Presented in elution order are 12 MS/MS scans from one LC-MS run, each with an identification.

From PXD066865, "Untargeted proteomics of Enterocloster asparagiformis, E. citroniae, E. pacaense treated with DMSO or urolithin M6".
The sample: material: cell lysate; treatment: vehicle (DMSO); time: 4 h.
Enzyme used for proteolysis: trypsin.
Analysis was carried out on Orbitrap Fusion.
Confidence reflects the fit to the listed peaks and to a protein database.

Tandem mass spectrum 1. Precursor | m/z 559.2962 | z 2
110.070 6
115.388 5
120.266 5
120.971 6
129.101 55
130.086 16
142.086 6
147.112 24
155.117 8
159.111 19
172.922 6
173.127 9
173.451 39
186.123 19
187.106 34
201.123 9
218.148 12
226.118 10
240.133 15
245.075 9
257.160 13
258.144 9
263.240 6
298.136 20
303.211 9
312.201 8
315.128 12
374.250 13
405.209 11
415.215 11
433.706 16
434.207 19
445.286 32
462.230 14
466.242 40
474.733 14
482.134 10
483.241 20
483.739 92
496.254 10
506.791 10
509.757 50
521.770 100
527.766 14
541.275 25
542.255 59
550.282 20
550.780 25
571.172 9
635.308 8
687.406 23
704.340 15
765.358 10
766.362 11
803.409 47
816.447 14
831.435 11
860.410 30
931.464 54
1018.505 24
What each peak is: 147.112 y1+ +K, 303.211 y2+ +R, 374.250 y3+ +A, 445.286 y4+ +A, 687.406 y6+ +EL, 816.447 y7+ +E, 931.464 y8+ +D, 466.242 y8++, 1018.505 y9+ +S, 509.757 y9++, 187.106 b2+ +VS, 129.101 y1-H2O+, 130.086 y1-NH3+, 159.111 a2+, 550.282 p-H2O++, 550.780 p-NH3++
Putative peptide: VSDEELAARK
Assignment confidence: 0.99
Not ruled out: none in contention
Modifications: none
Bonds covered: 8 of 9
Taxon: [Clostridium] asparagiforme

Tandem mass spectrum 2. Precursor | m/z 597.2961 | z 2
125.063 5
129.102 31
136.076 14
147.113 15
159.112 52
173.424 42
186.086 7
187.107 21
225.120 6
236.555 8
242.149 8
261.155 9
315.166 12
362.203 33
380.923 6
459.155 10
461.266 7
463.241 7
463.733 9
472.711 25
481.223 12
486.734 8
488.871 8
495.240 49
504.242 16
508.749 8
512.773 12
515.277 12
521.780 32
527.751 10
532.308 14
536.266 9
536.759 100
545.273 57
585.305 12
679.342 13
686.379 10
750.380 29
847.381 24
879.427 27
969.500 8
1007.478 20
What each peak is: 147.113 y1+ +K, 261.155 y2+ +N, 362.203 y3+ +T, 461.266 y4+ +V, 532.308 y5+ +A, 679.342 y6+ +M(+15.99), 750.380 y7+ +A, 879.427 y8+ +E, 1007.478 y9+ +Q, 504.242 y9++, 187.107 b2+ +SV, 315.166 b3+ +Q, 129.102 y1-H2O+, 515.277 y5-NH3+, 686.379 y7-CH4SO+, 495.240 y9-H2O++, 159.112 a2+
Putative peptide: SVQEAM(+15.99)AVTNK
Assignment confidence: 0.99
Not ruled out: none in contention
Modifications: oxidation on M6
Bonds covered: 9 of 10
Taxon: Enterocloster hominis

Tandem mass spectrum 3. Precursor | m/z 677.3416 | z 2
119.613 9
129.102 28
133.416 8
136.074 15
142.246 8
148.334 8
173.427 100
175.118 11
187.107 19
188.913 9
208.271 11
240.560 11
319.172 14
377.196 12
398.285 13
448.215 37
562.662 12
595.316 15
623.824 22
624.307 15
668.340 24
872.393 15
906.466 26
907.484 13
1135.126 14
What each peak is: 175.118 y1+ +R, 319.172 y3+ +SG, 448.215 y4+ +E, 906.466 b8+, 668.340 p-H2O++, 136.074 imm Y
Putative peptide: IYGTVTRDESGR
Assignment confidence: 0.90
Not ruled out: none in contention
Modifications: none
Bonds covered: 3 of 11
Taxon: [Clostridium] asparagiforme

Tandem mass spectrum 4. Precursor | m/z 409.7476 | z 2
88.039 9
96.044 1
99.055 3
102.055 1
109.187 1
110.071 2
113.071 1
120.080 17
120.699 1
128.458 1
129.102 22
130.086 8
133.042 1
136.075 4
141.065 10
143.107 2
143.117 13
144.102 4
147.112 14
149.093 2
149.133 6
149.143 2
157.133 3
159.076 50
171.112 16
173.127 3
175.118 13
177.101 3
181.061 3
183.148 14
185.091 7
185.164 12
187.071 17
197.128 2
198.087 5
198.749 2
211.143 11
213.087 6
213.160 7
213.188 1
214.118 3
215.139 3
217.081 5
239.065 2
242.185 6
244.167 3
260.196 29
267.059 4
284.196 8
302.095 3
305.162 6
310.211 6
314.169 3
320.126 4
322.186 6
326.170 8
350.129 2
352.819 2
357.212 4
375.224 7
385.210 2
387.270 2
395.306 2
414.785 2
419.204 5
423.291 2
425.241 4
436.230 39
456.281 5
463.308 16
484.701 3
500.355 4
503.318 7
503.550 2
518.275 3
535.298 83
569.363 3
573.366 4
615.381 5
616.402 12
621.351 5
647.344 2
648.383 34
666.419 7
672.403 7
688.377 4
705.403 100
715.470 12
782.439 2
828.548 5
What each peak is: 175.118 y1+ +R, 322.186 y2+ +F, 436.230 y3+ +N, 535.298 y4+ +V, 648.383 y5+ +I, 705.403 y6+ +G, 171.112 b2+ +LG, 284.196 b3+ +I, 305.162 y2-NH3+, 419.204 y3-NH3+, 518.275 y4-NH3+, 688.377 y6-NH3+, 143.117 a2+, 185.164 IV-CO internal, 213.160 IV internal, 214.118 VN internal, 120.080 imm F
Putative peptide: LGIVNFR
Assignment confidence: 0.99
Not ruled out: none in contention
Modifications: none
Bonds covered: 6 of 6
Taxon: [Clostridium] asparagiforme

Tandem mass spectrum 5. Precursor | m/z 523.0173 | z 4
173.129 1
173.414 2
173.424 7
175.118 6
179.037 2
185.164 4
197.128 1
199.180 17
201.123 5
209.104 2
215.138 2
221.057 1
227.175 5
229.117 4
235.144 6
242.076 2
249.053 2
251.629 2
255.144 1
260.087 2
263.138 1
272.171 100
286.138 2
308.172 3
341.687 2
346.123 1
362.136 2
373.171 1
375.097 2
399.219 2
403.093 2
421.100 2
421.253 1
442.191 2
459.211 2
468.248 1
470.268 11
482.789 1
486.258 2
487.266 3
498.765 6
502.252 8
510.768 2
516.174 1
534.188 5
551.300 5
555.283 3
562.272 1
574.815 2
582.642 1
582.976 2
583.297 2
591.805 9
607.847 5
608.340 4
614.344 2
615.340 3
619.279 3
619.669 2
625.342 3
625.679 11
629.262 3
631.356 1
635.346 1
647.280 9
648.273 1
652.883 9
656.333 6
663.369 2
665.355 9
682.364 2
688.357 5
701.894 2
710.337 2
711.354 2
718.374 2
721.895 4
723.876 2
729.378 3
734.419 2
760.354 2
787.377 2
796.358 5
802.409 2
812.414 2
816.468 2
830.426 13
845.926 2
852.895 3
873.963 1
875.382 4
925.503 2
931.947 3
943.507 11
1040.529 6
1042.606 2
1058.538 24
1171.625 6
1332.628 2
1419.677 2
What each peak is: 175.118 y1+ +R, 272.171 y2+ +P, 215.138 y5+++ +KKD, 551.300 y9++, 607.847 y10++ +L, 665.355 y11++ +D, 721.895 y12++ +L, 802.409 y13++ +C[+58.0055], 845.926 y14++ +S, 931.947 y16++ +GD, 227.175 b2+ +II, 399.219 b4+ +GD, 486.258 b5+ +S, 647.280 b6+ +C[+58.0055], 760.354 b7+ +L, 875.382 b8+ +D, 255.144 y2-NH3+, 468.248 b5-H2O+, 629.262 b6-H2O+, 199.180 a2+, 619.279 a6+, 242.076 GDS-H2O internal, 260.087 GDS internal, 286.138 IGD internal, 346.123 TDE internal, 362.136 SC[+58.0055]L internal, 373.171 IGDS internal, 421.100 GDSC[+58.0055] internal, 459.211 LTDE internal
Putative peptide: IIGDSC[+58.0055]LDLTDELKKDPR
Assignment confidence: 0.90
Not ruled out: none in contention
Taxon: Enterocloster citroniae

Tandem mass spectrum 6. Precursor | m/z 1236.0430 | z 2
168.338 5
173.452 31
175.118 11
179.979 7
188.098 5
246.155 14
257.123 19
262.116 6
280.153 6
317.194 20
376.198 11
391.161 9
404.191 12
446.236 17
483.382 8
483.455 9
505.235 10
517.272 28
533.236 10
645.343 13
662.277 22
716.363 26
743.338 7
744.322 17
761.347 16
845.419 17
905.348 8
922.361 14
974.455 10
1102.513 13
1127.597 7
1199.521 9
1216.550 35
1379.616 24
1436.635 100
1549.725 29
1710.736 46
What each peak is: 175.118 y1+ +R, 246.155 y2+ +A, 317.194 y3+ +A, 446.236 y4+ +E, 517.272 y5+ +A, 716.363 y7+ +AQ, 845.419 y8+ +E, 974.455 y9+ +E, 1102.513 y10+ +Q, 1216.550 y11+ +N, 1379.616 y12+ +Y, 1436.635 y13+ +G, 1549.725 y14+ +L, 1710.736 y15+ +C[+58.0055], 257.123 b3+ +AAN, 404.191 b4+ +F, 533.236 b5+ +E, 662.277 b6+ +E, 761.347 b7+ +V, 922.361 b8+ +C[+58.0055], 1199.521 y11-NH3+, 743.338 b7-H2O+, 744.322 b7-NH3+, 376.198 a4+, 262.116 NF internal, 391.161 NFE internal
Putative peptide: AANFEEVC[+58.0055]LGYNQEEAQAEAAR
Assignment confidence: 0.90
Not ruled out: none in contention
Taxon: [Clostridium] asparagiforme

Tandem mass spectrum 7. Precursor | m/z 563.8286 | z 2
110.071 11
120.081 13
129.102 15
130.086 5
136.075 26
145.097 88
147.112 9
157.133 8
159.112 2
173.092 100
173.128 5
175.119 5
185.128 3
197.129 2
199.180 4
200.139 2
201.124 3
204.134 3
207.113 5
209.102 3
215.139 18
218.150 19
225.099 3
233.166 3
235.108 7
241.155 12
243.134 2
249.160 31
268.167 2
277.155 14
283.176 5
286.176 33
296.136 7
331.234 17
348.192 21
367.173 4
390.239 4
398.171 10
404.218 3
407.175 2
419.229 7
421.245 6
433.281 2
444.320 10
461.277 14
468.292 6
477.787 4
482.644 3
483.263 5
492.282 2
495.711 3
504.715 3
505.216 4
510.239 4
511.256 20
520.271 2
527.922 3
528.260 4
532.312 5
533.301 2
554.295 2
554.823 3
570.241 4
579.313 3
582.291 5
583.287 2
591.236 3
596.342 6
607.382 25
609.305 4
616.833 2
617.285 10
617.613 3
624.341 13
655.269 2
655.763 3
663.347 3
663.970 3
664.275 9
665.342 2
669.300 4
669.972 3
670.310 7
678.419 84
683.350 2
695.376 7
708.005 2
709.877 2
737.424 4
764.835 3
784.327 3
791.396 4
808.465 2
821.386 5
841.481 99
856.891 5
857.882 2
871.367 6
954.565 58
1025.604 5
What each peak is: 147.112 y1+ +K, 218.150 y2+ +A, 331.234 y3+ +I, 444.320 y4+ +L, 607.382 y5+ +Y, 678.419 y6+ +A, 841.481 y7+ +Y, 421.245 y7++, 954.565 y8+ +L, 477.787 y8++, 1025.604 y9+ +A, 173.092 b2+ +TA, 286.176 b3+ +L, 520.271 b5+ +YA, 129.102 y1-H2O+, 130.086 y1-NH3+, 200.139 y2-H2O+, 201.124 y2-NH3+, 268.167 b3-H2O+, 145.097 a2+, 492.282 a5+, 554.823 p-H2O++, 157.133 AL-CO internal, 185.128 AL internal, 207.113 YA-CO internal, 235.108 YA internal, 249.160 LY-CO internal, 277.155 LY internal, 348.192 ALY internal, 390.239 YLI internal, 398.171 YAY internal, 419.229 ALYA internal, 461.277 AYLI internal, 511.256 LYAY internal, 136.075 imm Y
Putative peptide: TALYAYLIAK
Assignment confidence: 0.99
Not ruled out: none in contention
Modifications: none
Bonds covered: 9 of 9

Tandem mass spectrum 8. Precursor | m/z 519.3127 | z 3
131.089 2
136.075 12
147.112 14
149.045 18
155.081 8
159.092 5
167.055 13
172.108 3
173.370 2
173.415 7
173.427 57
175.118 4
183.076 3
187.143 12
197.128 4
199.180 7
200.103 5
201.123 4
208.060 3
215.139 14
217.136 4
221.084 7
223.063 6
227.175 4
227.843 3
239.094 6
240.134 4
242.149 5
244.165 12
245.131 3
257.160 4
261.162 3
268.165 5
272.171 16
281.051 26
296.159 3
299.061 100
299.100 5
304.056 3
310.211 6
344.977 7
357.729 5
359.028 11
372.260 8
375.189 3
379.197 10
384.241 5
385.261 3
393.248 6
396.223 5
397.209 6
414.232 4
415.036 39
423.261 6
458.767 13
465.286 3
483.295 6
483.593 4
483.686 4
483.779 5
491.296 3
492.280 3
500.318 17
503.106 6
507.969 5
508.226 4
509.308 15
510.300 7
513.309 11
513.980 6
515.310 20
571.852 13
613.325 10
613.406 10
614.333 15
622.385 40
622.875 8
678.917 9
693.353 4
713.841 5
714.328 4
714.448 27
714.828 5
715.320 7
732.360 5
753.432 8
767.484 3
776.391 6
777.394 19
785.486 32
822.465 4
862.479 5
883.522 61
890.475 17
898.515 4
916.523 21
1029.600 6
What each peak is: 147.112 y1+ +K, 244.165 y2+ +P, 372.260 y3+ +K, 500.318 y4+ +Q, 613.406 y5+ +L, 714.448 y6+ +T, 357.729 y6++, 785.486 y7+ +A, 393.248 y7++, 916.523 y8+ +M, 458.767 y8++, 515.310 y9++ +L, 571.852 y10++ +L, 678.917 y12++ +LT, 200.103 b2+ +QA, 414.232 b4+ +LT, 483.295 y4-NH3+, 242.149 y4-NH3++, 767.484 y7-H2O+, 384.241 y7-H2O++, 898.515 y8-H2O+, 183.076 b2-NH3+, 296.159 b3-NH3+, 396.223 b4-H2O+, 397.209 b4-NH3+, 509.308 b5-H2O+, 753.432 b7-H2O+, 172.108 a2+, 513.309 p-H2O+++
Putative peptide: QALTLLMATLQKPK
Assignment confidence: 0.99
Not ruled out: none in contention
Modifications: none
Bonds covered: 11 of 13

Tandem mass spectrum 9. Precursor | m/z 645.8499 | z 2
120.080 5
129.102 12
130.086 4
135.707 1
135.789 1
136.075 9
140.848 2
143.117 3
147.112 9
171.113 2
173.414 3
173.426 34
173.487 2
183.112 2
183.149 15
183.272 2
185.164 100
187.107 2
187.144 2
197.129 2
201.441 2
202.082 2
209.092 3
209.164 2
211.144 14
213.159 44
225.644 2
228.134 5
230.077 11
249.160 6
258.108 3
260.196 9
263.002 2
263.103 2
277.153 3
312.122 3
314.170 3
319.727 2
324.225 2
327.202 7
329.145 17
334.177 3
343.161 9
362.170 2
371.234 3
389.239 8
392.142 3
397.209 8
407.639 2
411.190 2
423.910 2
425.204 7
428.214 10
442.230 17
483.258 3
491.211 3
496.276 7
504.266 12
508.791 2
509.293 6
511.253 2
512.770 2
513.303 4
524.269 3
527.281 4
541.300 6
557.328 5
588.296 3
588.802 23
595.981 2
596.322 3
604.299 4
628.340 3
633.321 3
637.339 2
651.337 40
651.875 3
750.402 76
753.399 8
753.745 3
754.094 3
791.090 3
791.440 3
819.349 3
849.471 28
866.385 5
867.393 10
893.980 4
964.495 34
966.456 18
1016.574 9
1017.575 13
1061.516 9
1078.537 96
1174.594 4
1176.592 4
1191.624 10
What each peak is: 147.112 y1+ +K, 260.196 y2+ +L, 389.239 y3+ +E, 504.266 y4+ +D, 651.337 y5+ +F, 750.402 y6+ +V, 849.471 y7+ +V, 964.495 y8+ +D, 1078.537 y9+ +N, 1191.624 y10+ +L, 596.322 y10++, 213.159 b2+ +VL, 327.202 b3+ +N, 442.230 b4+ +D, 541.300 b5+ +V, 129.102 y1-H2O+, 130.086 y1-NH3+, 633.321 y5-H2O+, 1061.516 y9-NH3+, 1174.594 y10-NH3+, 425.204 b4-NH3+, 524.269 b5-NH3+, 185.164 a2+, 513.303 a5+, 637.339 p-NH3++, 202.082 ND-CO internal, 228.134 LN internal, 230.077 ND internal, 263.103 FD internal, 314.170 DVV internal, 329.145 NDV internal, 343.161 LND internal, 362.170 VFD internal, 392.142 FDE internal, 428.214 NDVV internal, 491.211 VFDE internal, 120.080 imm F
Putative peptide: VLNDVVFDELK
Assignment confidence: 0.99
Not ruled out: none in contention
Modifications: none
Bonds covered: 10 of 10

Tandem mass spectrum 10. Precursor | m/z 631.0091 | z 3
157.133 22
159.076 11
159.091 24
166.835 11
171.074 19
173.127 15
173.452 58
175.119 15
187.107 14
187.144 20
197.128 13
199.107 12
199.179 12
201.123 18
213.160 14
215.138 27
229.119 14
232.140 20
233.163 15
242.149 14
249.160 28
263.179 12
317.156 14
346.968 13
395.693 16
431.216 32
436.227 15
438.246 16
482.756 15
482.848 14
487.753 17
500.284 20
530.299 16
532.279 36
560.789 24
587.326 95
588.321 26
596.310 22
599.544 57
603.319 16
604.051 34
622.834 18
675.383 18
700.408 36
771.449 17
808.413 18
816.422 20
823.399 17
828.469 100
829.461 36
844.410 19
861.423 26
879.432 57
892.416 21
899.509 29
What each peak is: 175.119 y1+ +R, 232.140 y2+ +G, 530.299 y5+ +NAL, 587.326 y6+ +G, 700.408 y7+ +L, 771.449 y8+ +A, 828.469 y9+ +G, 899.509 y10+ +A, 588.321 y21+++, 879.432 b11+, 861.423 b11-H2O+, 242.149 LAG internal
Putative peptide: QPVPGGGGASALAGALGNALGR
Assignment confidence: 0.90
Not ruled out: none in contention
Modifications: none
Bonds covered: 10 of 21
Taxon: Enterocloster citroniae

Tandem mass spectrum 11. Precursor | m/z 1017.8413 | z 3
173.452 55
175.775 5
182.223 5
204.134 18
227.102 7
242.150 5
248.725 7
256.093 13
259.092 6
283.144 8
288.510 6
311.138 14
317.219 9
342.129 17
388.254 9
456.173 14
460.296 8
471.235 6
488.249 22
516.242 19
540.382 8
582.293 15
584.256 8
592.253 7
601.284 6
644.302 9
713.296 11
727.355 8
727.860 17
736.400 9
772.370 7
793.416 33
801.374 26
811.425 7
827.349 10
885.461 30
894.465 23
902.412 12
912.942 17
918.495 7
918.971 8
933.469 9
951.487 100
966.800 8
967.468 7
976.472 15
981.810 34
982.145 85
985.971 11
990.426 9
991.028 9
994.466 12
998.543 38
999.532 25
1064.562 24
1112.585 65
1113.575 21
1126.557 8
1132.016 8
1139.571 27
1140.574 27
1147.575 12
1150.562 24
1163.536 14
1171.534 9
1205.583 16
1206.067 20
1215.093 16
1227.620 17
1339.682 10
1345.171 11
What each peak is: 204.134 y2+ +GK, 317.219 y3+ +L, 388.254 y4+ +A, 736.400 y7+ +GYQ, 793.416 y8+ +G, 894.465 y9+ +T, 951.487 y10+ +G, 1064.562 y11+ +I, 1227.620 y12+ +Y, 885.461 b8+, 998.543 b9+ +I, 1112.585 b10+ +N, 727.355 b13++ +PED, 912.942 b16++ +IEE, 994.466 b17++ +Y, 933.469 y10-H2O+, 985.971 b17-NH3++, 242.150 ALG internal, 342.129 PED internal, 456.173 NPED internal, 584.256 PEDIE internal, 713.296 PEDIEE internal
Putative peptide: IALRNC[+58.0055]GVINPEDIEEYIGTGGYQALGK
Assignment confidence: 0.90
Not ruled out: none in contention
Taxon: [Clostridium] asparagiforme

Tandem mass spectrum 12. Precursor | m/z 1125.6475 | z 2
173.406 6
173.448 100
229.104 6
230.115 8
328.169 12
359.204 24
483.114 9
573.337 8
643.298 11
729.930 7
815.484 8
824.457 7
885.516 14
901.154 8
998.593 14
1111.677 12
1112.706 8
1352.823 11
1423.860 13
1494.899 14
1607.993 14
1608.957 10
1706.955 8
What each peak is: 359.204 y3+ +PSR, 573.337 y5+ +TI, 885.516 y8+ +ALQ, 998.593 y9+ +L, 1111.677 y10+ +I, 1352.823 y12+ +QI, 1423.860 y13+ +A, 1494.899 y14+ +A, 1607.993 y15+ +I, 328.169 PMV internal
Putative peptide: TVDPMVIAAQIILALQTIPSR
Assignment confidence: 0.90
Not ruled out: none in contention
Modifications: none
Bonds covered: 9 of 20
Taxon: [Clostridium] asparagiforme